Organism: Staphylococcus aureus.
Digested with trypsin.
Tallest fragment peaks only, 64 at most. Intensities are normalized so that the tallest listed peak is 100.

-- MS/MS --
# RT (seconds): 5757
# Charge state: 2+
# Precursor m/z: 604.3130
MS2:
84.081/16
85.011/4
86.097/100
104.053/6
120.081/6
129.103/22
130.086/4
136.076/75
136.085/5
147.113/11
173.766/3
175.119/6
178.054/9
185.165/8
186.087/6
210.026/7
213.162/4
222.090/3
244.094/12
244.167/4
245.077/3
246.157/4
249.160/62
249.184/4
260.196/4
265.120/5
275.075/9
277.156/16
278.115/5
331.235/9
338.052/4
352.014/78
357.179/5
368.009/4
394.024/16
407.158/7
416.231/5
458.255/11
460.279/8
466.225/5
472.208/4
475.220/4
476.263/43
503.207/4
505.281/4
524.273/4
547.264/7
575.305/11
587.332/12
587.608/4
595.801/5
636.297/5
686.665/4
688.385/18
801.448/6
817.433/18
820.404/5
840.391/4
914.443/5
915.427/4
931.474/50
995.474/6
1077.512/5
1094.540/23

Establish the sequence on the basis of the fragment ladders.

The 2+ precursor ion, m/z 604.3130, has neutral mass 1206.611 Da.

Take water plus a proton (19.018) as the start and read the y series from the C-terminus:
y1 147.113: +128.095 = K
y2 260.196: +113.083 = L/I
y3 331.235: +71.039 = A
y4 460.279: +129.044 = E
y5 575.305: +115.026 = D
y6 688.385: +113.080 = L/I
y7 817.433: +129.048 = E
y8 931.474: +114.041 = N
y9 1094.540: +163.066 = Y
Spacing between the final y ion and MH+: 113.08 = L/I

Matched to IYNEIDEALK, 1206.613 Da calc. The mass differences alone cannot distinguish L from I.

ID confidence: near certain
Peak labels: 147.113 is y1; 260.196 is y2; 331.235 is y3; 460.279 is y4; 575.305 is y5; 688.385 is y6; 817.433 is y7; 931.474 is y8; 1094.540 is y9; 277.156 is b2; 129.103 is y1-H2O; 130.086 is y1-NH3; 914.443 is y8-NH3; 1077.512 is y9-NH3; 249.160 is a2; 595.801 is precursor-NH3^2+; 244.094 is int NE; 245.077 is int DE; 278.115 is int YN; 357.179 is int NEI; 407.158 is int YNE; 472.208 is int NEID; 84.081 is Imm-K-NH3; 86.097 is Imm-L/I; 136.076 is Imm-Y